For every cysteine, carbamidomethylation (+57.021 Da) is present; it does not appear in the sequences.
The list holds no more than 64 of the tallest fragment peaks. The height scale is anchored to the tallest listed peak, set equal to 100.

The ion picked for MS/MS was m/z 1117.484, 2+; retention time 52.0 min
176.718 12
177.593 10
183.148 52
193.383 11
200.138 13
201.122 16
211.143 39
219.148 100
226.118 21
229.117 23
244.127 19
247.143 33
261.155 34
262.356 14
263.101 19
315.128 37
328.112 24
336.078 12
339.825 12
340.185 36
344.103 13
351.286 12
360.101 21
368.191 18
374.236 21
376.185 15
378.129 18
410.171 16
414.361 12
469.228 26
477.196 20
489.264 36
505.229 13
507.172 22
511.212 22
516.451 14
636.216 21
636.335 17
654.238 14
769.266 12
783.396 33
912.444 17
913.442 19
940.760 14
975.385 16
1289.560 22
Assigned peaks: y2 261.155, y3 374.236, y4 489.264, y5 636.335, y6 783.396, y7 912.444, y10 1289.560, b2 247.143, b4 477.196, y2-NH3 244.127, a2 219.148, int. DDP 328.112, int. PLE 340.185, int. DDE 360.101, int. FDL 376.185, int. FDD 378.129, int. FFD 410.171, int. PLEE 469.228, int. EFDD 507.172, y7 isotope 913.442
Match: FVDDPLEEFDDEFFDLNK [very strong]
Modifications: none; Matched intensity: 54%; Bonds covered: 9 of 17; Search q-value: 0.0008; Source protein: Hypothetical lipoprotein (Fjoh_1816, A5FIX3); Species: Flavobacterium johnsoniae

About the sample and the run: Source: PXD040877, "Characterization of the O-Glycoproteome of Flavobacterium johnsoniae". Sampled organism(s): Flavobacterium johnsoniae UW101. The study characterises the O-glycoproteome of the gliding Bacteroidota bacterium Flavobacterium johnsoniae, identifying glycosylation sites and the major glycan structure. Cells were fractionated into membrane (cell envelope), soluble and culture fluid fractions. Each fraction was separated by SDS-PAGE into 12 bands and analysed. Experimental condition: strain: UW101; material: soluble fraction; extract: SDS-PAGE gel bands, trypsin digest. Proteolysis was carried out with trypsin. Instrument of acquisition: Orbitrap Fusion Lumos.